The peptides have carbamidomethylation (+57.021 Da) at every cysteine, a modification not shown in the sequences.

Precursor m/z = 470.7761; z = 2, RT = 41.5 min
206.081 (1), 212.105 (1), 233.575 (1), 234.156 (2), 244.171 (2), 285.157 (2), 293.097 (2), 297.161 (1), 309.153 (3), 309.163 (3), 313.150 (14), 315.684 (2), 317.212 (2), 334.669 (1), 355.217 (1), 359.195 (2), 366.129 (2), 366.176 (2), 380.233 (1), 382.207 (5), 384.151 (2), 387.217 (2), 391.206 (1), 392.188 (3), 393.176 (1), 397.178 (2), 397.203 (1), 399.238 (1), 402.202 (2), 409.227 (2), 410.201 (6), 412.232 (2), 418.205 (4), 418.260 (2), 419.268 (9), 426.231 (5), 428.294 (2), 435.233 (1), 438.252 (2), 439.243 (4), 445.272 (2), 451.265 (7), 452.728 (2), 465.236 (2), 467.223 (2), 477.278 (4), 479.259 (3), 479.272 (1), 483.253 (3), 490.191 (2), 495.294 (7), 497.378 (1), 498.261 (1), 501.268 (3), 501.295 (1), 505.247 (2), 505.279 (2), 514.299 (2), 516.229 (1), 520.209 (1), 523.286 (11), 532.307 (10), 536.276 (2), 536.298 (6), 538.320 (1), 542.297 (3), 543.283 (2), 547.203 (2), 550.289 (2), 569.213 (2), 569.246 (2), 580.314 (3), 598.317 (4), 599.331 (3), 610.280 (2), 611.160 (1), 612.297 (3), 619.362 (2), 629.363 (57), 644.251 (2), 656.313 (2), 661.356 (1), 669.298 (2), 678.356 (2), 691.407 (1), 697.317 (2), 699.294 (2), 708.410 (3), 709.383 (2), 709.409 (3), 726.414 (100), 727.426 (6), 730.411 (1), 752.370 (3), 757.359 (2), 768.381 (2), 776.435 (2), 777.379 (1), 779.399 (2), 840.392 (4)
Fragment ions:
y3 +LGK 317.212
y4 +T 418.260
y5 +N 532.307
y6 +P 629.363
y7 +P 726.414
b5 523.286
y5-H2O 514.299
y7-H2O 708.410
y7-NH3 709.383
b5-H2O 505.279
b8-H2O 776.435
a5 495.294
int. PN 212.105
int. PPN 309.153
int. PNT 313.150
int. PPNT 410.201
int. PNTL 426.231
int. PNTLG 483.253
Sequence: TLPPNTLGK (99%)
Molecular formula: C42H73N11O13
Precursor error: -1.4 ppm
Explained intensity: 55%
Backbone bonds with an ion: 5 of 8
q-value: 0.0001
Protein: Ubiquinone biosynthesis protein coq4, mitochondrial (coq4, O94453)
Species: Schizosaccharomyces pombe
Observed mass: 939.538 Da

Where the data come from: Species of origin: Schizosaccharomyces pombe 927. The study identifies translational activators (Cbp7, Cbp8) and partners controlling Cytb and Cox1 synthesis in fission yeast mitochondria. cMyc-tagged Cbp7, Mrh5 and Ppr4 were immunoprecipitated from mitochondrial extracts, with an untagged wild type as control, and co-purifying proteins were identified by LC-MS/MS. Sample conditions: material: mitochondria; extract: anti-cMyc immunoprecipitate. Proteins were digested with trypsin. Instrument of acquisition: timsTOF Pro.